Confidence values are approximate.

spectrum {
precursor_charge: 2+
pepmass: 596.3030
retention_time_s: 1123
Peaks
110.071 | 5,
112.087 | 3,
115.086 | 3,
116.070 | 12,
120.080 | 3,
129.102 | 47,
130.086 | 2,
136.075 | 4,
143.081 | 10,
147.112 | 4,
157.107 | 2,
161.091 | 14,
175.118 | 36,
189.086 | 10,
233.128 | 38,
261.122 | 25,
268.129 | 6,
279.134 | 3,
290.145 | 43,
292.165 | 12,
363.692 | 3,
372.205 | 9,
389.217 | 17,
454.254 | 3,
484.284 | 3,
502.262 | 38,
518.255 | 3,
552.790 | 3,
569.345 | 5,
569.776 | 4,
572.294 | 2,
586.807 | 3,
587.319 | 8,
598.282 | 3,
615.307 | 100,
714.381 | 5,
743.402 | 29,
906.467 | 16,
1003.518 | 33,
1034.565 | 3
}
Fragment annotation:
- 175.118: y1+ +R
- 290.145: y2+ +D
- 518.255: y4+ +ID
- 615.307: y5+ +P
- 743.402: y6+ +K
- 372.205: y6++
- 906.467: y7+ +Y
- 1003.518: y8+ +P
- 502.262: y8++
- 552.790: y9++ +T
- 189.086: b2+ +ST
- 157.107: y1-H2O+
- 598.282: y5-NH3+
- 363.692: y6-NH3++
- 268.129: b3-H2O+
- 161.091: a2+
- 233.128: internal-PY-CO
- 261.122: internal-PY
- 292.165: internal-YK
- 389.217: internal-PYK
- 714.381: internal-PYKPID
- 112.087: R-NH3 immonium
- 136.075: Y immonium
Likeliest peptide: STPYKPIDDR (near certain)
Theoretical neutral mass: 1190.5932 Da
Precursor mass error: -1.4 ppm
Bond coverage: 8 of 9
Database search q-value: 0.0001
From protein: ATPase family gene 2 protein homolog A (AFG2A, Q8NB90)
Organism: Homo sapiens
Stretches of unproven order: I7-D8

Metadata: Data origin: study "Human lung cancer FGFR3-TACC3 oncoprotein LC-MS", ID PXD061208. organism=Homo sapiens. Experimental condition: strain: A549; material: cell lysate immunoprecipitate; genotype: FGFR3 overexpression; extract: anti-FLAG immunoprecipitation. Peptides were produced with trypsin as the protease. The spectra come from Orbitrap Exploris 480, and fragmentation was by HCD.